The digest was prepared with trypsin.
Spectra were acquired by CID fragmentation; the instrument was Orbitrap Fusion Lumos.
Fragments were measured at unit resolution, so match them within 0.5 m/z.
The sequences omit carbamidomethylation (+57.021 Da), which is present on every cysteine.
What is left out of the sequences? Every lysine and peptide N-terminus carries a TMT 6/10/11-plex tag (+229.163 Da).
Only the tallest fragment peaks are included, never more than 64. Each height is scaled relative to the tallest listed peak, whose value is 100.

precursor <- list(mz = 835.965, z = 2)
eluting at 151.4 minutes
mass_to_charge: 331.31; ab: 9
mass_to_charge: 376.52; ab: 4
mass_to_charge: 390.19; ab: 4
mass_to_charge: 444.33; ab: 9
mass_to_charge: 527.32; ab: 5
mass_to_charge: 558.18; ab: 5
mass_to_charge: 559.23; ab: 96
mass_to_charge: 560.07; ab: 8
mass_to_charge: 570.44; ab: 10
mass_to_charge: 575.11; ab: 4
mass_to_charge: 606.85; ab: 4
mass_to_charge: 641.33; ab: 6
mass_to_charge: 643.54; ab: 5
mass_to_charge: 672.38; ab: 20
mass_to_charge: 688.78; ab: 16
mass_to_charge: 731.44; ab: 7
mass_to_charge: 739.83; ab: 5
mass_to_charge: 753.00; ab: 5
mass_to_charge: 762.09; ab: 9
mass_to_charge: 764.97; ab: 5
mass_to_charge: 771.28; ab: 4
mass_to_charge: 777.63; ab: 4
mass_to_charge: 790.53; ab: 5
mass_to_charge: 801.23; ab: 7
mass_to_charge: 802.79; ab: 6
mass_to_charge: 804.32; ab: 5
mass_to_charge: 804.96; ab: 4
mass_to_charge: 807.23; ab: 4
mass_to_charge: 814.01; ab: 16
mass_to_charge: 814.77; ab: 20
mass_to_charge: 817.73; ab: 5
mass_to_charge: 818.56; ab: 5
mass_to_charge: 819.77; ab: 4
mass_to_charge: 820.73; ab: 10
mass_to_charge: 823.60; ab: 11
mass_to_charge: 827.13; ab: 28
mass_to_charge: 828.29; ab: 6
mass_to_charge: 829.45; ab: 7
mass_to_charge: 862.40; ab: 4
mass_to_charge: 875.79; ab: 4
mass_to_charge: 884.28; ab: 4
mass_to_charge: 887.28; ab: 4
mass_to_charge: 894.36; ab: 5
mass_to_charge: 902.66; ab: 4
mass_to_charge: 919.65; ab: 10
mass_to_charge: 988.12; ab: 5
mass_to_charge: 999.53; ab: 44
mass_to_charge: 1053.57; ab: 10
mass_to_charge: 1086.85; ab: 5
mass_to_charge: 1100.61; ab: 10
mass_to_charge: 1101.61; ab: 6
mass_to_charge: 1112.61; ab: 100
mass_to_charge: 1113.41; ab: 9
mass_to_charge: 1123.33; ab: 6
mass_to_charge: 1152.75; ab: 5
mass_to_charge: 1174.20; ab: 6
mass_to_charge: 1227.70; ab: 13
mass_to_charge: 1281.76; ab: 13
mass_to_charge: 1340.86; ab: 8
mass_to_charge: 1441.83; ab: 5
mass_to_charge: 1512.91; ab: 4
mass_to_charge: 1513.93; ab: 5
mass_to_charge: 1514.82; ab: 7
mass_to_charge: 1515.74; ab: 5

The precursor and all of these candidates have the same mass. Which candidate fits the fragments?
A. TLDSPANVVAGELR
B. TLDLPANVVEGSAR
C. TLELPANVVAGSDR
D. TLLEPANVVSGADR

Option: B; peptide: TLDLPANVVEGSAR. Matches among the b and y ions: 7 for A, 13 for B, 5 for C and 6 for D.

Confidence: 99%
Assignments:
331.31,b1
390.19,y4
444.33,b2
559.23,b3
560.07,b3 13C
672.38,b4
827.13,prec-H2O 2+
902.66,y9
999.53,y10
1053.57,b8
1112.61,y11
1152.75,b9
1227.70,y12
1281.76,b10
1340.86,y13